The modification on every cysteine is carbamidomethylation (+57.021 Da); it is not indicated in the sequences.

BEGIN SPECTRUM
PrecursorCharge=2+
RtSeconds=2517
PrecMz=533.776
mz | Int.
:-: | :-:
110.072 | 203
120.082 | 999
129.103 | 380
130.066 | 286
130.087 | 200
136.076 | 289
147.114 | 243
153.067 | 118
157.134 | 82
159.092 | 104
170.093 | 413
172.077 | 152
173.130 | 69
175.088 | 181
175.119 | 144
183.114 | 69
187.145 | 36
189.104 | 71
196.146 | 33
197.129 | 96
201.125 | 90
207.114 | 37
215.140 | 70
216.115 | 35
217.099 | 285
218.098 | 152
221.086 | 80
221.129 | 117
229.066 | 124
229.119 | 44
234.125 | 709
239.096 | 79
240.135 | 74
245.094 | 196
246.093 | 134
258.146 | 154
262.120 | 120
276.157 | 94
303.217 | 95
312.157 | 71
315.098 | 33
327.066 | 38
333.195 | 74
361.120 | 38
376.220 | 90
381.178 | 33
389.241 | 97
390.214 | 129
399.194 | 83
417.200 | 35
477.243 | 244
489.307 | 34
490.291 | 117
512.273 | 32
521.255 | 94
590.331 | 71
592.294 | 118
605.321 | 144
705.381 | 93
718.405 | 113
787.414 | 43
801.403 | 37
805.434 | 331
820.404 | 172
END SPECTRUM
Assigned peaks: 120.082 -> imm. F, 234.125 -> a(2)+, 129.103 -> y(1)-H2O+, 805.434 -> y(7)+, 147.114 -> y(1)+, 130.087 -> y(1)-NH3+, 245.094 -> b(2)-NH3+, 258.146 -> y(2)-H2O+, 605.321 -> y(5)+, 262.120 -> b(2)+, 490.291 -> y(4)+, 718.405 -> y(6)+, 389.241 -> y(3)+, 276.157 -> y(2)+, 417.200 -> int SLDT
Peptide: NFSLDTIEK - confident
Modifications: none
Formula: C47H75N11O17
Calculated monoisotopic mass: 1065.5342 Da
Intensity explained: 43%
Bonds covered: 7 of 8
Observed mass: 1065.537 Da

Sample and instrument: This one is from Homo sapiens. Fragmentation by HCD.